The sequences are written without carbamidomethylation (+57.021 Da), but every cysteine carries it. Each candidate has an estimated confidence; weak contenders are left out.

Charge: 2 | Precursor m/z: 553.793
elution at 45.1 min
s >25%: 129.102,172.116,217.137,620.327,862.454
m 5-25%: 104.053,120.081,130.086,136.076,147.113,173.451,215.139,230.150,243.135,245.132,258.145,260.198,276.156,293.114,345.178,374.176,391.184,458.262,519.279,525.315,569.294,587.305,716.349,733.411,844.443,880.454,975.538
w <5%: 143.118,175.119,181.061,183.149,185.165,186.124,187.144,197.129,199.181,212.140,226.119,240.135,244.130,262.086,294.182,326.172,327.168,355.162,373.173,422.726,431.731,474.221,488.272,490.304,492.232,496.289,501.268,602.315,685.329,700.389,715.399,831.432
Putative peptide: MLEITKDEK (very high)
Calculated mass: 1105.5689 Da; Matched intensity: 75%; Cleavages seen: 8 of 8; From protein: Pyruvate, phosphate dikinase (ppdK, D5RDT8); Taxon: Fusobacterium nucleatum; Neutral mass: 1105.571 Da; Residues the ladder does not order: none
Matched peaks: 217.137 a2 | 129.102 y1-H2O | 862.454 y7 | 620.327 y5 | 245.132 b2 | 104.053 imm. M | 733.411 y6 | 147.113 y1 | 258.145 y2-H2O | 374.176 b3 | 276.156 y2 | 391.184 y3 | 230.150 internal-TK | 243.135 internal-LE | 975.538 y8 | 519.279 y4 | 844.443 y7-H2O | 215.139 internal-IT | 130.086 y1-NH3 | 345.178 internal-TKD | 458.262 internal-ITKD | 831.432 b7 | 197.129 internal-IT-H2O | 602.315 y5-H2O | 474.221 internal-TKDE | 373.173 y3-H2O | 488.272 y8++ | 422.726 y7-H2O++ | 501.268 y4-H2O | 212.140 internal-TK-H2O | 327.168 internal-TKD-H2O | 715.399 y6-H2O | 244.130 internal-KD | 187.144 internal-IT-CO | 431.731 y7++

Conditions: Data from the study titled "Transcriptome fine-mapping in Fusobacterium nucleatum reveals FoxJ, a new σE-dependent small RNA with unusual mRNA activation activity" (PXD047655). Derived from Fusobacterium nucleatum subsp. nucleatum ATCC 23726. The study maps transcript 5' and 3' ends in Fusobacterium nucleatum and characterises FoxJ, a sigma E-dependent small RNA. Proteomics compared cells overexpressing FoxJ from a plasmid with empty-plasmid controls, by analysis of an excised SDS gel band and by label-free total proteome analysis. Recorded for this sample: strain: ATCC 23726; material: cells; genome: NZ_CP028109.1. Digest: trypsin. How were the spectra acquired? On Orbitrap Fusion, using HCD.